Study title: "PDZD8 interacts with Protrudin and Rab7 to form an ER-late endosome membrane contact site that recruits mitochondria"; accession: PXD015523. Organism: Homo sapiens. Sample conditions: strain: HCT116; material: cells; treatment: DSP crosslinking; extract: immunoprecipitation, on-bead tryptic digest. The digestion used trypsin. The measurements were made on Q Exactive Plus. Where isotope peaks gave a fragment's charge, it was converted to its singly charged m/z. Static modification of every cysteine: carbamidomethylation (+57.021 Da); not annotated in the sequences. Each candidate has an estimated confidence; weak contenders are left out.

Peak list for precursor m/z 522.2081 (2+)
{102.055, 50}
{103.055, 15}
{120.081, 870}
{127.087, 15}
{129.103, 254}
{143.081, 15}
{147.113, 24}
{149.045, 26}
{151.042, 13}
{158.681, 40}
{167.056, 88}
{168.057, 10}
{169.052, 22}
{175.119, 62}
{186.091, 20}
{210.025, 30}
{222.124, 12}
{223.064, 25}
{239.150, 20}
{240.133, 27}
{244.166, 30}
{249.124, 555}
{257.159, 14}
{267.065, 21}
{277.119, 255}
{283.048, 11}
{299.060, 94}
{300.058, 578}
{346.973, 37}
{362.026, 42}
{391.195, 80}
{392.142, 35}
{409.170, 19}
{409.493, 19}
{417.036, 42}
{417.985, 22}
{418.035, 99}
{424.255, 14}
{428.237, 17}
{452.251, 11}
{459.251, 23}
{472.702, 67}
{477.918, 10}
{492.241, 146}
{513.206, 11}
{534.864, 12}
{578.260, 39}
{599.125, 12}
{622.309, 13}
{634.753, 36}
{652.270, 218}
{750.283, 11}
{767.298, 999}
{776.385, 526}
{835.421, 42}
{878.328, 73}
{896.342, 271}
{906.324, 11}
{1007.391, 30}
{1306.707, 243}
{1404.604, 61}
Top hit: FEDCTSER - 0.99
Monoisotopic mass: 1042.4026 Da
Precursor error: -0.9 ppm
Share of listed intensity explained: 56%
Backbone bonds with an ion: 6 of 7
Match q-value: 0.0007
Protein: Pre-mRNA-splicing factor ATP-dependent RNA helicase DHX16 (DHX16, O60231)
Position in protein: 483-490
Species: Homo sapiens
Measured neutral mass: 1042.402 Da
Residues the ladder does not order: S6-E7
Fragment assignments:
mz,ion
767.298,y6
120.081,F immonium
249.124,a2
896.342,y7
277.119,b2
652.270,y5
492.241,y4
391.195,y3
878.328,y7-H2O
175.119,y1
102.055,E immonium
392.142,b3
513.206,parent-H2O++